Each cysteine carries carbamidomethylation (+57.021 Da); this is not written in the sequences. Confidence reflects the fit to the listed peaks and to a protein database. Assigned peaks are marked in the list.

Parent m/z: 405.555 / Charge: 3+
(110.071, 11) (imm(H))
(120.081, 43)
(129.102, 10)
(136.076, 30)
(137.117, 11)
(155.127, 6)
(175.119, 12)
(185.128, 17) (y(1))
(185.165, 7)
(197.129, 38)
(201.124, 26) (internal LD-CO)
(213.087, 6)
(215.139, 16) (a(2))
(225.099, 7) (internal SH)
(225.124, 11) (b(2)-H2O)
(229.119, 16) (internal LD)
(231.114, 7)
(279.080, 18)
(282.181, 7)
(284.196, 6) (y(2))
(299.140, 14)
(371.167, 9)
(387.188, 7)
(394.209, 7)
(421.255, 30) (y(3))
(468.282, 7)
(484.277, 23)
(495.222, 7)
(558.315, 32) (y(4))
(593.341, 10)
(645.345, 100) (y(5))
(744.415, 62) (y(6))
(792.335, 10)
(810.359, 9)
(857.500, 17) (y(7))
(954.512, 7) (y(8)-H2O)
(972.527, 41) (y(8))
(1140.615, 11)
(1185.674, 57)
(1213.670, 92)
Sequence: ELDLVSHHVR[+10.0083] (very high)
Modified residues: a heavy SILAC label on R10 | Backbone bonds with an ion: 8 of 9 | Protein: Nucleobindin-2 (NUCB2, P80303) | Precursor neutral mass: 1213.643 Da | Stretches of unproven order: E1-L2

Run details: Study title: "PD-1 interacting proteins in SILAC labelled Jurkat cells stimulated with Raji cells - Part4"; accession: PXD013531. Source organism: Homo sapiens. Sample details: strain: Jurkat T cells with heavy-labelled Raji B cells; material: PD-1-OST affinity-purified complexes from cell lysate; extract: Strep-Tactin affinity purification. For digestion, trypsin was used. The data come from Orbitrap Fusion Lumos. These are deconvoluted peaks, so an ion of higher charge, the precursor included, can appear at its 1+ m/z.